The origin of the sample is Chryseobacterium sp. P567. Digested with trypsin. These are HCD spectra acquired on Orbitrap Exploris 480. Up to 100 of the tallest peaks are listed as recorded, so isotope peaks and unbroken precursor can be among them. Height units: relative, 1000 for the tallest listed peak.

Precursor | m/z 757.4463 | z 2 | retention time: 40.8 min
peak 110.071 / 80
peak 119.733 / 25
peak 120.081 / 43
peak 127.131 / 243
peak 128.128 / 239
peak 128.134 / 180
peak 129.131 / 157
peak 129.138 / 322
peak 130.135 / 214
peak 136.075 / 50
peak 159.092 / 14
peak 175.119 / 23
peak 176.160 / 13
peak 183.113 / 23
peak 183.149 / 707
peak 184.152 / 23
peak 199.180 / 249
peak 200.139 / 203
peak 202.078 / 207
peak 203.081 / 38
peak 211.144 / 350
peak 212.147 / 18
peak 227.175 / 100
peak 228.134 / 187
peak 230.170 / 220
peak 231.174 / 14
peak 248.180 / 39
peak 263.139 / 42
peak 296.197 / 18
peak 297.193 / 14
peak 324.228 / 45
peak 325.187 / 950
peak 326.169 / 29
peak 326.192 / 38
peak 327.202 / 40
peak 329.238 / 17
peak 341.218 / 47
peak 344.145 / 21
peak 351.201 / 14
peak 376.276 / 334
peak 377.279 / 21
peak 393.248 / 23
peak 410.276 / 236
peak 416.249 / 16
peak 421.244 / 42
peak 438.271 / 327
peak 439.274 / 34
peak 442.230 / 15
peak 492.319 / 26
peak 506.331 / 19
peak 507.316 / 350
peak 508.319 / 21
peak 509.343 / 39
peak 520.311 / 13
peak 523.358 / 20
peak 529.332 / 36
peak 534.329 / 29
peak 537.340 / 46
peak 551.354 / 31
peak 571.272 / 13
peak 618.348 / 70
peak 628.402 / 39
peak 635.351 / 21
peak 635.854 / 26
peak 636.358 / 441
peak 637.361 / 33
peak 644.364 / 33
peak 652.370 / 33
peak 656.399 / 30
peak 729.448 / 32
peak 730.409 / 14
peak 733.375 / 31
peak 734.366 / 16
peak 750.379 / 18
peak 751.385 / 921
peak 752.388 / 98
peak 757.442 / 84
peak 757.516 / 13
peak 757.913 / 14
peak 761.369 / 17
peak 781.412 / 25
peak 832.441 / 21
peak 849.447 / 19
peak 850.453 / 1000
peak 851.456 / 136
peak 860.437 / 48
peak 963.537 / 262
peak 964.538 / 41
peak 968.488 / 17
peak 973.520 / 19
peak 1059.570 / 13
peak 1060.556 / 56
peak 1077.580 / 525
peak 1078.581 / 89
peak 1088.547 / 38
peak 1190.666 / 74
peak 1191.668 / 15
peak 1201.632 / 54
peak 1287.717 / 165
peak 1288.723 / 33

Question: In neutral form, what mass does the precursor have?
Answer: In daltons, 1512.878, from (m/z − 1.00728) × 2.

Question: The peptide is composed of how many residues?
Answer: The peptide is 11 residues long.

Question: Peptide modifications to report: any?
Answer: Yes - a TMT 6/10/11-plex tag on K11.

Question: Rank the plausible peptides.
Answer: LIPINIVDEMK[TMT6plex] [near certain, 99%]

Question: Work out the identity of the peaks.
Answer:
| m/z | ion |
|---|---|
| 376.276 | y1 |
| 507.316 | y2 |
| 636.358 | y3 |
| 751.385 | y4 |
| 850.453 | y5 |
| 963.537 | y6 |
| 1077.580 | y7 |
| 1190.666 | y8 |
| 1287.717 | y9 |
| 644.364 | y9^2+ |
| 227.175 | b2 |
| 324.228 | b3 |
| 551.354 | b5 |
| 618.348 | y3-H2O |
| 733.375 | y4-H2O |
| 734.366 | y4-NH3 |
| 832.441 | y5-H2O |
| 1059.570 | y7-H2O |
| 1060.556 | y7-NH3 |
| 635.351 | y9-H2O^2+ |
| 635.854 | y9-NH3^2+ |
| 534.329 | b5-NH3 |
| 199.180 | a2 |
| 523.358 | a5 |
| 757.442 | precursor^2+ |
| 183.149 | int(IP-CO) |
| 200.139 | int(IN-CO) |
| 211.144 | int(IP) |
| 228.134 | int(IN) |
| 325.187 | int(PIN) |
| 327.202 | int(NIV) |
| 341.218 | int(INI) |
| 344.145 | int(VDE) |
| 438.271 | int(IPIN) |
| 442.230 | int(NIVD) |
| 537.340 | int(PINIV) |
| 652.370 | int(PINIVD) |
| 230.170 | whole tag |
| 127.131 | reporter |
| 128.128 | reporter |
| 128.134 | reporter |
| 129.131 | reporter |
| 129.138 | reporter |
| 130.135 | reporter |
| 184.152 | int(IP-CO) 13C |
| 212.147 | int(IP) 13C |
| 231.174 | whole tag 13C |
| 326.192 | int(PIN) 13C |
| 377.279 | y1 13C |
| 439.274 | int(IPIN) 13C |
| 508.319 | y2 13C |
| 637.361 | y3 13C |
| 752.388 | y4 13C |
| 851.456 | y5 13C |
| 964.538 | y6 13C |
| 1078.581 | y7 13C |
| 1191.668 | y8 13C |
| 1288.723 | y9 13C |

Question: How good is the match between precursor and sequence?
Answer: Since the calculated m/z is 757.4467, the error works out to -0.5 ppm.

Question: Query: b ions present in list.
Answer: b2, b3 and b5.

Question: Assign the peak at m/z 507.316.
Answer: m/z 507.316 is labelled y2, which refers to the last 2 residues (MK), charge 1+.